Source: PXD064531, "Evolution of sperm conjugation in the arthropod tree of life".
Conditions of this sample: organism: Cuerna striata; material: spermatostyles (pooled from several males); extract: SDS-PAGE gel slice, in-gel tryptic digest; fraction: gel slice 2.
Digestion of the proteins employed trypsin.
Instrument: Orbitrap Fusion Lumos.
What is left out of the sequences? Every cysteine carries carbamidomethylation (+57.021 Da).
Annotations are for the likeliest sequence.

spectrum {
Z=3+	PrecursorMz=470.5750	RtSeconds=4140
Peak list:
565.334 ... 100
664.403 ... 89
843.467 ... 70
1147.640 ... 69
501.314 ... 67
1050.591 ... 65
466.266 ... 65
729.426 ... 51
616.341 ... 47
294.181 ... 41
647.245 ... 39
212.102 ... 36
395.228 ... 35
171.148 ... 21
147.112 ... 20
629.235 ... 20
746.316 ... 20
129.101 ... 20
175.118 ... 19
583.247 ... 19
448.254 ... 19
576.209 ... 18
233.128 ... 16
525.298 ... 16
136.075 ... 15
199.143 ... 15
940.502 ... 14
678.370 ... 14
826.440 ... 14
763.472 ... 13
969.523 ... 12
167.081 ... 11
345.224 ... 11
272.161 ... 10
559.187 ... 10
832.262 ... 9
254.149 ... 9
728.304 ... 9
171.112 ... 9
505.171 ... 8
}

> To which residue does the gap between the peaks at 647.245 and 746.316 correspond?
The spacing of 99.071 matches valine (V), whose residue mass is 99.068.

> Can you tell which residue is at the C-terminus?
Residue: lysine (K).

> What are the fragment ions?
147.112 (y1) | 294.181 (y2) | 395.228 (y3) | 466.266 (y4) | 565.334 (y5) | 664.403 (y6) | 763.472 (y7) | 505.171 (b5) | 576.209 (b6) | 647.245 (b7) | 746.316 (b8) | 129.101 (y1-H2O) | 448.254 (y4-H2O) | 559.187 (b6-NH3) | 583.247 (b7-CH4SO) | 629.235 (b7-H2O) | 728.304 (b8-H2O) | 171.112 (int AV) | 171.148 (int VV-CO) | 199.143 (int VV) | 254.149 (int VAT-H2O) | 272.161 (int VAT)

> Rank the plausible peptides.
GDM(+15.99)QGAAVVVATFK
Match probability: 0.99

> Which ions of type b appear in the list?
b5, b6, b7 and b8.

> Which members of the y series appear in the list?
y1, y2, y3, y4, y5, y6 and y7.

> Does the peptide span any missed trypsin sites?
It has none.